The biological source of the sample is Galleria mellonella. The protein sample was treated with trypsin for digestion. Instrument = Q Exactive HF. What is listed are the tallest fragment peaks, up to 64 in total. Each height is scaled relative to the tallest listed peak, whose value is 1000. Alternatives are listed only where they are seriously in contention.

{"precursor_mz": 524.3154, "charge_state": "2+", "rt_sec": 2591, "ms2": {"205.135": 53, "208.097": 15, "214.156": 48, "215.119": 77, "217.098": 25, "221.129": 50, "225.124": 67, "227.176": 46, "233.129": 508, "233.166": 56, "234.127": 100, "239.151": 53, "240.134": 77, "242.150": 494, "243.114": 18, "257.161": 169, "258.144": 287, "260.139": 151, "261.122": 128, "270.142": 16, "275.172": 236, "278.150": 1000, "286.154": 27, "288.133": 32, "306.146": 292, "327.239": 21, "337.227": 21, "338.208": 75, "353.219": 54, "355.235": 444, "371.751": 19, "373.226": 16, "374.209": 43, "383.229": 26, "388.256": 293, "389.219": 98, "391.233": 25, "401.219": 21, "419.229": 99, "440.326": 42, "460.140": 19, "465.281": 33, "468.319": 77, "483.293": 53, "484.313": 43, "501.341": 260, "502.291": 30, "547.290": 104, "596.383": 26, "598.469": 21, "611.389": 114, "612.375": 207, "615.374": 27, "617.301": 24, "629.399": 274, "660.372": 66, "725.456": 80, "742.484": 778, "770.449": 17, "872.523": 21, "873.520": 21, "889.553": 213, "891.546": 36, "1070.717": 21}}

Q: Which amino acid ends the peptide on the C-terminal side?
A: Lysine, symbol K.

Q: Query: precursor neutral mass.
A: The calculation (m/z − 1.00728) × 2 returns 1046.616 Da.

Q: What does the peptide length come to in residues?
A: Number of residues: 8.

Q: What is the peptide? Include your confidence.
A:
1. (cam)-TFLQLLQK, 0.85

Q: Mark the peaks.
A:
- 214.156: internal-LQ-CO
- 227.176: internal-LL
- 242.150: internal-LQ
- 257.161: y2-H2O
- 258.144: y2-NH3
- 275.172: y2
- 278.150: a2
- 288.133: b2-H2O
- 306.146: b2
- 355.235: internal-LQL
- 388.256: y3
- 389.219: internal-FLQ
- 391.233: a3
- 401.219: b3-H2O
- 419.229: b3
- 468.319: internal-LQLL
- 483.293: internal-QLLQ
- 484.313: y4-NH3
- 501.341: y4
- 547.290: b4
- 612.375: y5-NH3
- 629.399: y5
- 660.372: b5
- 725.456: y6-NH3
- 742.484: y6
- 872.523: y7-NH3
- 873.520: y7-NH3 isotope
- 889.553: y7

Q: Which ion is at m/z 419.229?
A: The annotation at m/z 419.229 is b3, which stands for the first 3 residues (TFL), charge 1+.

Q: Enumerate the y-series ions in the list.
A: y2, y3, y4, y5, y6 and y7.